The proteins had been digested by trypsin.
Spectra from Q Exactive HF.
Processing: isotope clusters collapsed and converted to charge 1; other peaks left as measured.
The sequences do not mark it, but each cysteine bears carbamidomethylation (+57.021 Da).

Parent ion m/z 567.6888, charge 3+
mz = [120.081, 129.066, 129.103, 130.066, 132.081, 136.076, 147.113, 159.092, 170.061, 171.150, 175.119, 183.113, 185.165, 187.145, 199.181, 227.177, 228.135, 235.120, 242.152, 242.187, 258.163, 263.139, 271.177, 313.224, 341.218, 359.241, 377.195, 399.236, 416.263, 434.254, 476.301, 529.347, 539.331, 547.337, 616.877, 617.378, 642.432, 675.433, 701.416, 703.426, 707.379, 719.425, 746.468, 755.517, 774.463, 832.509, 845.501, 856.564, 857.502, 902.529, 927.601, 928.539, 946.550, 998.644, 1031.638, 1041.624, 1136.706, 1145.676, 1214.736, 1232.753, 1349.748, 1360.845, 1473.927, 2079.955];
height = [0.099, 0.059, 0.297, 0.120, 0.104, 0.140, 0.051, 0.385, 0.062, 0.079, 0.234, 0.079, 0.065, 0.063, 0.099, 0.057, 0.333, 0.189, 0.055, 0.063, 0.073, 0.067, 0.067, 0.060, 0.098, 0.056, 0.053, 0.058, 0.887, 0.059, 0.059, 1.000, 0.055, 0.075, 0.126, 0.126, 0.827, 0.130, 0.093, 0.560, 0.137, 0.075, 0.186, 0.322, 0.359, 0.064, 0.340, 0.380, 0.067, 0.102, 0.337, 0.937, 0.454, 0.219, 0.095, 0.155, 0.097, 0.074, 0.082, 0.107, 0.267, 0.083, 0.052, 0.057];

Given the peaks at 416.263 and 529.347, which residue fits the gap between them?
The observed gap, 113.084, agrees with the residue mass of leucine or isoleucine (L/I), 113.084.

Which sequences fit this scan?
AGVLKPHAATLLIGAIR
ID confidence: 99%

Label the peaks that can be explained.
129.07 is b2, 175.12 is y1, 199.18 is int. LL-CO, 227.18 is int. LL, 228.14 is b3, 235.12 is int. PH, 242.15 is int. IGA, 242.19 is int. LK, 271.18 is y2-NH3, 313.22 is a4, 341.22 is b4, 359.24 is y3, 377.20 is int. PHAA, 399.24 is y4-NH3, 416.26 is y4, 434.25 is int. KPHA, 476.30 is int. LKPH, 529.35 is y5, 616.88 is y12²⁺, 617.38 is y12²⁺ 13C, 642.43 is y6, 675.43 is a7, 703.43 is b7, 746.47 is a8, 755.52 is y7, 774.46 is b8, 845.50 is b9, 856.56 is y8, 927.60 is y9, 928.54 is b10-H2O, 946.55 is b10, 998.64 is y10, 1041.62 is b11-H2O, 1214.74 is y12-H2O, 1232.75 is y12, 1360.85 is y13, 1473.93 is y14

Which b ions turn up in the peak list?
b2, b3, b4, b7, b8, b9 and b10.